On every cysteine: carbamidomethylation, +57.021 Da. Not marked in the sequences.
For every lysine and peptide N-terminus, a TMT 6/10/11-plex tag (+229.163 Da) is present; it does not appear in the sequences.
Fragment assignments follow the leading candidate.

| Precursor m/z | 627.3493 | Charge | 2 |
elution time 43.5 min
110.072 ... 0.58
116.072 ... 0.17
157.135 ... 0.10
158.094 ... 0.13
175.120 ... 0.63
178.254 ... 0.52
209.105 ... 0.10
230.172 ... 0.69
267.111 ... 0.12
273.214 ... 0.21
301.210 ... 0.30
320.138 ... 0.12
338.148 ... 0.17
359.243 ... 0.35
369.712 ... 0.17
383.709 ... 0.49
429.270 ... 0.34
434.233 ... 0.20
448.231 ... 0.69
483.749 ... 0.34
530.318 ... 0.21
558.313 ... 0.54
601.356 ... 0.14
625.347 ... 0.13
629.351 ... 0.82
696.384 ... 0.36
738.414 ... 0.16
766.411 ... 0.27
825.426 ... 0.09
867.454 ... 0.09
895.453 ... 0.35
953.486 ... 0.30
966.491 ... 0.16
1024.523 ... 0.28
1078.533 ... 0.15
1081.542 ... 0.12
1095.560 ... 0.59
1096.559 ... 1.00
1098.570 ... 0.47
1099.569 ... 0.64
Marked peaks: y1 = 175.120, y3 = 359.243, y5 = 625.347, y6 = 696.384, y7 = 825.426, y8 = 953.486, b1 = 301.210, b2 = 429.270, b3 = 558.313, b4 = 629.351, b5 = 766.411, b5++ = 383.709, b6 = 895.453, b6++ = 448.231, b7 = 966.491, b7++ = 483.749, y1-NH3 = 158.094, a1 = 273.214, a3 = 530.318, a4 = 601.356, a5 = 738.414, a6 = 867.454, AH internal = 209.105, HE internal = 267.111, EAH-H2O internal = 320.138, EAH internal = 338.148, Imm-H = 110.072, whole tag = 230.172
Assignment: AQEAHEAIR
Certainty: very high, 99%
Monoisotopic mass: 1252.6727 Da | Share of listed intensity explained: 67% | Bonds covered: 8 of 8 | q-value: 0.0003 | From protein: DNA topoisomerase 1 (topA, B8FRH3) | Protein positions: 340-348 | Protein's organism: Desulfitobacterium hafniense | Neutral mass: 1252.684 Da

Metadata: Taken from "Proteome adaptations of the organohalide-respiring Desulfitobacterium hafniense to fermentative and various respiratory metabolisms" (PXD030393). Biological source: Desulfitobacterium hafniense DCB-2. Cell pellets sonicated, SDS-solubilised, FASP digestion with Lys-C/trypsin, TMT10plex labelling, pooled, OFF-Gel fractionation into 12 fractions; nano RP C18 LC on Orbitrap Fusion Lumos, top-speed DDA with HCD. Conditions of this sample: strain: DCB-2; material: cells; extract: OFF-Gel peptide fraction; fraction: 05. Proteins were digested with trypsin. Instrument and fragmentation method: Orbitrap Fusion Lumos, HCD.